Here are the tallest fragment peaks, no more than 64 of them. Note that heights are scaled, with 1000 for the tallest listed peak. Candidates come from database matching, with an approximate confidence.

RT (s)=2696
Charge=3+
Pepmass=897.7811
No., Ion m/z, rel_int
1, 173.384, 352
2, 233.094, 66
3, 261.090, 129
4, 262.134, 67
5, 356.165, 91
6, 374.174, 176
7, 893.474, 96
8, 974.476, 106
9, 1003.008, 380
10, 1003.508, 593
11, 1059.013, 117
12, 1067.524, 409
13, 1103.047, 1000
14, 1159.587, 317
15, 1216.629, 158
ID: EMLIAEGYDVVADLGRGDEALEAVR
Conf.: strong
Modifications: none
Precursor mass error: -0.3 ppm
Matched intensity: 81%
Bonds covered: 5 of 24
Source protein: Putative transcriptional regulatory protein pdtaR (pdtaR, A0A0D8FS13)
Protein positions: 20-44
Observed mass: 2690.321 Da
Peak identities: a2 233.094, b2 261.090, b3-H2O 356.165, b3 374.174, y19 2+ 1003.008, y19 2+ isotope 1003.508, y20-NH3 2+ 1059.013, y20 2+ 1067.524, y21 2+ 1103.047, y22 2+ 1159.587

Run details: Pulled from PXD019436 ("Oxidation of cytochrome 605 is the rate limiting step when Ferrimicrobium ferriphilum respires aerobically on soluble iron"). Source organism: Ferrimicrobium acidiphilum DSM 19497. The sample: strain: DSM 19497; material: cells. Protein cleavage by trypsin. Measured on Orbitrap Fusion (HCD).